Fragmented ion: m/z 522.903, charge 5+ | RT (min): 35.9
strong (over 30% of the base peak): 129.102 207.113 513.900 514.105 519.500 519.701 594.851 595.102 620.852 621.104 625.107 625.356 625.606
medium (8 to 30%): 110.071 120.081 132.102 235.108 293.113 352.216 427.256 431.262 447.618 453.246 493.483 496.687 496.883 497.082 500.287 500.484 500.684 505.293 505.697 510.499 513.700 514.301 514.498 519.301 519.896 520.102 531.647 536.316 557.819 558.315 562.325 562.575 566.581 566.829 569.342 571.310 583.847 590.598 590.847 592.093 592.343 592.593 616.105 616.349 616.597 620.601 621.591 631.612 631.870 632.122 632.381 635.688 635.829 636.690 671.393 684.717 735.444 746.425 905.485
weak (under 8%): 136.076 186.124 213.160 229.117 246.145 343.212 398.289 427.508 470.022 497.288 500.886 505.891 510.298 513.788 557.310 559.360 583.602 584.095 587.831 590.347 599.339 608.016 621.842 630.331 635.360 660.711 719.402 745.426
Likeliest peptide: SFIRKASDVHEVRKVLGEKGKNI [0.99]
Mods: none
Formula: C115H196N36O33
Bond coverage: 12 of 22
Neutral mass: 2609.479 Da
Order taken from the database: S1-F2, I3-A6, S7-D8, V12-L16, G17-E18
Identified fragments: 110.071 (imm(H)) | 120.081 (imm(F)) | 132.102 (y1) | 207.113 (a2) | 229.117 (y2-NH3) | 235.108 (b2) | 246.145 (y2) | 343.212 (b6-H2O++) | 352.216 (b6++) | 398.289 (internal IRK) | 431.262 (y4) | 447.618 (y12+++) | 453.246 (b8++) | 519.301 (prec-H2O^5) | 519.500 (prec-NH3^5) | 519.701 (prec-NH3^5 M+1) | 519.896 (prec-NH3^5 M+2) | 520.102 (prec-NH3^5 M+3) | 536.316 (y14+++) | 559.360 (y5) | 569.342 (y15+++) | 571.310 (b10++) | 635.829 (b11++) | 636.690 (y17+++) | 684.717 (b18+++) | 735.444 (y13++) | 745.426 (y7) | 746.425 (b20+++) | 905.485 (b8)

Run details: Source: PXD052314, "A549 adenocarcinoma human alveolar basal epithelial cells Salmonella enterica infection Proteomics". The study's record names Escherichia coli and Homo sapiens. Sample details: strain: A549; material: cells. Protease digestion: not performed. Tandem mass spectra were obtained on Orbitrap Exploris 480 by means of HCD fragmentation.